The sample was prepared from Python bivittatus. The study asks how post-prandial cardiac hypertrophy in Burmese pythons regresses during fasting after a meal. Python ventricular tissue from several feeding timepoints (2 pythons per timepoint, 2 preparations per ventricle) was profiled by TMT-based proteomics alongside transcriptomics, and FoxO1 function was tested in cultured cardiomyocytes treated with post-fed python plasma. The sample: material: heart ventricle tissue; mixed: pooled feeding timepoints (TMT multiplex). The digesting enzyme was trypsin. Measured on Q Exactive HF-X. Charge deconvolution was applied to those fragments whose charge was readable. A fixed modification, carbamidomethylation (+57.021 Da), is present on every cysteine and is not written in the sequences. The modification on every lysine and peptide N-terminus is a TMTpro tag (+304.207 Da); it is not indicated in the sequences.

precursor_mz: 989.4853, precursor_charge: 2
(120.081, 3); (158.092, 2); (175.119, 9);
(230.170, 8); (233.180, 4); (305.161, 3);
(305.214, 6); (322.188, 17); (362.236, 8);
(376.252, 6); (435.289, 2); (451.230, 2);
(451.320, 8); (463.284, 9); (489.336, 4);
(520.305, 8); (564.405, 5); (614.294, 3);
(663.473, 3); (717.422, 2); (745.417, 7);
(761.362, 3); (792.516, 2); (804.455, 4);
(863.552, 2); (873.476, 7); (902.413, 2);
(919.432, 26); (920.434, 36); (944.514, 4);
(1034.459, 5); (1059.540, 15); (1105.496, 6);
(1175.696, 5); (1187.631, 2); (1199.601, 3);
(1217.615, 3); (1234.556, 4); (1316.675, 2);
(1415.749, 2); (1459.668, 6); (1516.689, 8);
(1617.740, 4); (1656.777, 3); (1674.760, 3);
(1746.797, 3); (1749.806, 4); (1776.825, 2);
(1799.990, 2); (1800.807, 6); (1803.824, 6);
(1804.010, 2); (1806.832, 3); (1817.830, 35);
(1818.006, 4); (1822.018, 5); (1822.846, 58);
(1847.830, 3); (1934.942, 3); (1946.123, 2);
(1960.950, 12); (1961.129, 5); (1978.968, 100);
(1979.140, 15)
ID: GTGPQQADGTFYEFR [99%]
Share of listed intensity explained: 28%; Backbone bonds with an ion: 12 of 14; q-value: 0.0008; Protein's organism: Python bivittatus; Precursor neutral mass: 1976.956 Da; Cleavage: one end was not made by the enzyme
Peak assignments:
(120.081, 3) [F immonium]; (158.092, 2) [y1-NH3]; (175.119, 9) [y1];
(230.170, 8) [n/a]; (233.180, 4) [n/a]; (305.161, 3) [y2-NH3];
(305.214, 6) [whole tag]; (322.188, 17) [y2]; (362.236, 8) [b1];
(376.252, 6) [n/a]; (435.289, 2) [a2]; (451.230, 2) [y3];
(451.320, 8) [n/a]; (463.284, 9) [b2]; (489.336, 4) [n/a];
(520.305, 8) [b3]; (564.405, 5) [n/a]; (614.294, 3) [y4];
(663.473, 3) [n/a]; (717.422, 2) [a5]; (745.417, 7) [b5];
(761.362, 3) [y5]; (792.516, 2) [n/a]; (804.455, 4) [n/a];
(863.552, 2) [n/a]; (873.476, 7) [b6]; (902.413, 2) [y7-NH3];
(919.432, 26) [y7]; (920.434, 36) [n/a]; (944.514, 4) [b7];
(1034.459, 5) [y8]; (1059.540, 15) [b8]; (1105.496, 6) [y9];
(1175.696, 5) [n/a]; (1187.631, 2) [n/a]; (1199.601, 3) [b10-H2O];
(1217.615, 3) [b10]; (1234.556, 4) [n/a]; (1316.675, 2) [n/a];
(1415.749, 2) [n/a]; (1459.668, 6) [n/a]; (1516.689, 8) [n/a];
(1617.740, 4) [n/a]; (1656.777, 3) [b13]; (1674.760, 3) [n/a];
(1746.797, 3) [n/a]; (1749.806, 4) [n/a]; (1776.825, 2) [n/a];
(1799.990, 2) [n/a]; (1800.807, 6) [n/a]; (1803.824, 6) [n/a];
(1804.010, 2) [n/a]; (1806.832, 3) [n/a]; (1817.830, 35) [n/a];
(1818.006, 4) [n/a]; (1822.018, 5) [n/a]; (1822.846, 58) [n/a];
(1847.830, 3) [n/a]; (1934.942, 3) [n/a]; (1946.123, 2) [n/a];
(1960.950, 12) [n/a]; (1961.129, 5) [n/a]; (1978.968, 100) [n/a];
(1979.140, 15) [n/a]